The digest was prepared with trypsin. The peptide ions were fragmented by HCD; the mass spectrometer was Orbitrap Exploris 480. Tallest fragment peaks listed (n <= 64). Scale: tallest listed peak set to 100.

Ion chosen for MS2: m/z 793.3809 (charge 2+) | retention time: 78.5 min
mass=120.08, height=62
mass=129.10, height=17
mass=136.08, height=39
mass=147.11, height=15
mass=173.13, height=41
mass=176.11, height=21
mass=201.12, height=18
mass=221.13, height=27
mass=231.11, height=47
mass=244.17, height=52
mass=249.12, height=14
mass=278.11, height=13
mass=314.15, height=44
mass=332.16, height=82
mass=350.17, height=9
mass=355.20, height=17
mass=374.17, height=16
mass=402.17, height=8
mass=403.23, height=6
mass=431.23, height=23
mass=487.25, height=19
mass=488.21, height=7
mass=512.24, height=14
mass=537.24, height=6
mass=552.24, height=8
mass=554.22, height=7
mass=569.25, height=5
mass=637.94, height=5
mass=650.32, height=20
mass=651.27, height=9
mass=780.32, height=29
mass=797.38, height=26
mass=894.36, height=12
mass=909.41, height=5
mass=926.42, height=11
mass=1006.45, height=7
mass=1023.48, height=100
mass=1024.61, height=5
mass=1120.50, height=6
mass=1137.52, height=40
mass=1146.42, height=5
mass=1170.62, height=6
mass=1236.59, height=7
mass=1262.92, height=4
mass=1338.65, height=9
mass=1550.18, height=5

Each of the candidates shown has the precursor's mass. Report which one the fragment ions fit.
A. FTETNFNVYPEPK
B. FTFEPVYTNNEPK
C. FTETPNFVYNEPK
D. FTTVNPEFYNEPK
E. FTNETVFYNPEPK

Select D (FTTVNPEFYNEPK). Matched b and y ions stand at 3 for A, 4 for B, 5 for C, 12 for D and 3 for E.

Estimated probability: 99%
Marked peaks: 120.08 -> Imm-F, 129.10 -> y1-H2O, 136.08 -> Imm-Y, 147.11 -> y1, 173.13 -> internal-TV-CO, 201.12 -> internal-TV, 221.13 -> a2, 231.11 -> b2-H2O, 244.17 -> y2, 249.12 -> b2, 278.11 -> internal-YN, 332.16 -> b3-H2O, 350.17 -> b3, 355.20 -> y3-H2O, 374.17 -> internal-PEF, 431.23 -> b4-H2O, 487.25 -> y4, 488.21 -> internal-NPEF, 512.24 -> y8 2+, 537.24 -> internal-PEFY, 554.22 -> internal-EFYN, 650.32 -> y5, 651.27 -> internal-PEFYN, 780.32 -> internal-PEFYNE, 797.38 -> y6, 926.42 -> y7, 1006.45 -> y8-NH3, 1023.48 -> y8, 1120.50 -> y9-NH3, 1137.52 -> y9, 1236.59 -> y10